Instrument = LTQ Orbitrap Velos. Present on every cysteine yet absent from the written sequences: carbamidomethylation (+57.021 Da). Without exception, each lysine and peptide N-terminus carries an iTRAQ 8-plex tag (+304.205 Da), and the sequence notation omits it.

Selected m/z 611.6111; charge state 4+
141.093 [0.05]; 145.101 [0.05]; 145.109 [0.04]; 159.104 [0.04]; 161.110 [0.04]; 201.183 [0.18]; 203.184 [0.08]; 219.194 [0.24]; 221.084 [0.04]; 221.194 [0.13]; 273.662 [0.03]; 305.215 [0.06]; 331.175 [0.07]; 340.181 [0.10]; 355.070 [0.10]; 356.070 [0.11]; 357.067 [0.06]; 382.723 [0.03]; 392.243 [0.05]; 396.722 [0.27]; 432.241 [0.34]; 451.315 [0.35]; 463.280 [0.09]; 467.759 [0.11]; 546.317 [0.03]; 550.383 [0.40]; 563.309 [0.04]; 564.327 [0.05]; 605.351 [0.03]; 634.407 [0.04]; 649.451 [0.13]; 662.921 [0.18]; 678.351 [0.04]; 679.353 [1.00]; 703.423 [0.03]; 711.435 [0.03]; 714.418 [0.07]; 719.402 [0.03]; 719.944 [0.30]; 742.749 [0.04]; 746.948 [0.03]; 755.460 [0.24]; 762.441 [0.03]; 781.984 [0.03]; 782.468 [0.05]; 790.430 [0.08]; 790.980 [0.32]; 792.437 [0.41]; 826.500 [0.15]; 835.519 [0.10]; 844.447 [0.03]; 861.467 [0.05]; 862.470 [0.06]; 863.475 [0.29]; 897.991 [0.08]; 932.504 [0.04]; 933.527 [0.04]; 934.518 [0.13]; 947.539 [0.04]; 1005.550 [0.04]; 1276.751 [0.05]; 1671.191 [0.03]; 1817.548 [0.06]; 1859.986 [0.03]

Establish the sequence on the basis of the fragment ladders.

In neutral form, the 4+ precursor at m/z 611.6111 has a mass of 2442.415 Da.

y series, read from the C-terminus, starting from water plus a proton (19.018):
y1 451.315: +432.297 = K(+304.21)
y2 550.383: +99.068 = V
y3 649.451: +99.068 = V
y? 835.519: +186.068 = a gap (could be W, or A + D, or E + G, in either order)
Gap from the last y ion to MH+: 1607.90 = an unassigned stretch

b ladder (N-terminus first), start = proton (1.007):
b1 392.243: +391.236 = S with the terminal +304.21
b2 463.280: +71.037 = A
b3 564.327: +101.047 = T
b4 679.353: +115.026 = D
b5 792.437: +113.084 = L/I
b6 863.475: +71.038 = A
b7 934.518: +71.043 = A
b8 1005.550: +71.032 = A

Across the two ladders, b 1005.550 to the complement of y 835.519: 603.36 = an unassigned stretch

Together the steps give SATDLAAA[603.36 Da][186.068 Da]VVK, with each open stretch written as its mass. Mass does not tell L from I, so L stands for either.

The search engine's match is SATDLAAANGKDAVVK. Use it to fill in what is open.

603.36 Da is NGK[iTRAQ8plex], whose residues add up to 603.365.
186.068 Da is DA, whose residues add up to 186.064.
The whole peptide comes to 2442.421 Da, against 2442.415 measured.

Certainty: 99%
Marked peaks:
- 305.215: cleaved tag
- 392.243: b1
- 451.315: y1
- 463.280: b2
- 546.317: b3-H2O
- 550.383: y2
- 564.327: b3
- 605.351: internal GKD
- 634.407: y6²⁺
- 649.451: y3
- 662.921: y7²⁺
- 679.353: b4
- 711.435: y8-NH3²⁺
- 719.402: internal NGKD
- 719.944: y8²⁺
- 746.948: y9-NH3²⁺
- 755.460: y9²⁺
- 782.468: y10-NH3²⁺
- 790.980: y10²⁺
- 792.437: b5
- 826.500: y11²⁺
- 835.519: y5
- 862.470: b12²⁺
- 863.475: b6
- 897.991: b13²⁺
- 934.518: b7
- 1005.550: b8